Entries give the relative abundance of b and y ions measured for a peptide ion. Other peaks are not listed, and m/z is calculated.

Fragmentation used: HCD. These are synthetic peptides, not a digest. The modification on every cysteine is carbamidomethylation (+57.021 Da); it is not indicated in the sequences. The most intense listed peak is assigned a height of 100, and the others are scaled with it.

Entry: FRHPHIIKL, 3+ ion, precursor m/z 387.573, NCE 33
132.102 55 y1
260.197 34 y2
304.177 49 b2
312.216 9 y5++
338.177 100 b5++
360.742 7 y6++
373.281 8 y3
394.719 38 b6++
441.236 53 b3
675.347 61 b5
788.431 16 b6

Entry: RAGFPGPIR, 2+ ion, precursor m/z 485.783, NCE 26
175.119 100 y1
432.235 33 b4
539.330 24 y5
586.310 79 b6
743.420 30 y7
796.446 100 b8
814.457 63 y8

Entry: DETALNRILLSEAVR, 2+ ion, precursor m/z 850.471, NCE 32
175.119 38 y1
245.077 8 b2
274.187 2 y2
345.224 23 y3
346.124 8 b3
417.162 7 b4
457.241 1 b8++
474.267 2 y4
513.783 2 b9++
528.830 3 y9++
530.246 4 b5
561.299 9 y5
570.325 2 b10++
585.851 3 y10++
613.841 1 b11++
642.393 2 y11++
674.383 8 y6
677.912 4 y12++
713.880 1 b13++
728.436 47 y13++
787.467 12 y7
792.957 100 y14++
800.390 5 b7
900.551 12 y8
913.474 3 b8
1026.558 6 b9
1139.642 5 b10
1226.674 2 b11
1355.717 5 b12
1426.754 2 b13

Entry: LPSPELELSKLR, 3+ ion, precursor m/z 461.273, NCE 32
175.119 6 y1
211.144 7 b2
252.169 2 y4++
288.203 5 y2
298.176 2 b3
308.711 5 y5++
373.232 1 y6++
416.298 6 y3
429.774 7 y7++
494.295 8 y8++
503.330 27 y4
524.271 5 b5
542.822 100 y9++
586.338 38 y10++
616.414 23 y5
634.864 10 y11++
637.356 2 b6
745.457 23 y6
766.398 3 b7
858.541 26 y7
987.583 14 y8
1084.636 10 y9
1171.668 2 y10

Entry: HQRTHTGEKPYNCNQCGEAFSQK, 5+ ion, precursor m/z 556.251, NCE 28
147.113 6 y1
255.140 6 y4++
266.125 1 b2
275.171 5 y2
290.658 6 y5++
330.670 4 b5++
359.185 2 b9+++
362.203 43 y3
381.194 2 b6++
383.690 2 y7++
391.535 2 b10+++
445.890 4 b11+++
463.705 28 y8++
474.226 7 b8++
483.904 7 b12+++
509.272 55 y4
527.735 2 y9++
537.248 20 b13+++
538.273 10 b9++
575.262 58 b14+++
580.309 100 y5
617.948 68 b15+++
653.949 3 y16+++
668.331 3 b11++
671.292 9 b16+++
690.299 16 b17+++
709.352 32 y6
725.353 5 b12++
733.313 21 b18+++
756.992 5 b19+++
766.373 75 y7
805.368 4 b13++
862.390 6 b14++
926.404 21 y8
926.419 21 b15++

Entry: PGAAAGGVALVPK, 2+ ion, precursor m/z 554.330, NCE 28
147.113 5 y1
155.081 20 b2
226.119 34 b3
244.166 100 y2
297.156 35 b4
343.234 10 y3
368.193 30 b5
425.214 6 b6
441.774 1 y10++
456.318 2 y4
482.236 2 b7
527.355 5 y5
581.304 9 b8
626.424 2 y6
652.341 10 b9
683.445 7 y7
740.466 35 y8
765.425 20 b10
811.504 26 y9
864.494 32 b11
882.541 12 y10
953.578 8 y11
1010.599 14 y12

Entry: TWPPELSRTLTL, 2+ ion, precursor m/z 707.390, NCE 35
132.102 5 y1
233.150 8 y2
288.134 24 b2
515.301 48 y9++
563.827 100 y10++
591.319 1 b10++
603.382 2 y5
690.414 13 y6
724.366 2 b6
803.499 30 y7
932.541 27 y8
1029.594 83 y9
1126.647 47 y10

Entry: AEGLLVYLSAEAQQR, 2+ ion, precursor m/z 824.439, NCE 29
175.119 4 y1
201.087 8 b2
258.108 32 b3
303.178 4 y2
371.193 30 b4
431.236 7 y3
451.738 1 y8++
484.277 24 b5
502.273 16 y4
533.270 1 y9++
582.804 1 y10++
583.345 15 b6
631.316 14 y5
639.346 1 y11++
702.353 22 y6
724.399 1 y13++
746.408 7 b7
789.385 58 y7
859.492 3 b8
902.469 44 y8
946.524 1 b9
1017.562 1 b10
1065.532 100 y9
1146.604 1 b11
1164.601 50 y10
1217.641 1 b12
1277.685 22 y11
1390.769 1 y12
1447.790 2 y13

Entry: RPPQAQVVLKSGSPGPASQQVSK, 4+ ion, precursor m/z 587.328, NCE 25
147.113 3 y1
234.145 9 y2
240.140 2 b4++
254.161 2 b2
275.658 3 b5++
295.169 1 y5++
333.213 4 y3
338.685 3 y6++
339.688 14 b6++
389.222 14 b7++
422.730 77 y8++
438.756 10 b8++
450.261 1 b13+++
451.241 1 y9++
453.241 1 y14+++
461.272 5 y4
479.272 6 b4
495.298 3 b9++
499.767 19 y10++
501.619 4 b15+++
523.958 1 y16+++
533.970 2 b16+++
543.283 1 y11++
550.310 5 b5
556.981 1 y17+++
557.649 5 b17+++
559.346 1 b10++
586.660 2 b18+++
589.330 10 y5
602.862 1 b11++
623.346 1 y19+++
629.346 1 b19+++
631.372 3 b12++
666.032 1 y20+++
672.032 3 b20+++
674.888 25 b13++
676.362 50 y6
678.368 17 b6
679.357 7 y14++
705.055 3 b21+++
723.415 1 b14++
734.066 1 b22+++
735.899 10 y15++
747.400 24 y7
751.926 100 b15++
777.437 12 b7
785.433 11 y16++
834.968 9 y17++
835.970 10 b17++
844.452 16 y8
876.505 10 b8
879.487 2 b18++
898.997 1 y18++
901.474 8 y9
934.515 1 y19++
943.516 1 b19++
989.589 12 b9
998.527 1 y10
998.545 1 y20++
1007.545 2 b20++
1229.612 1 y13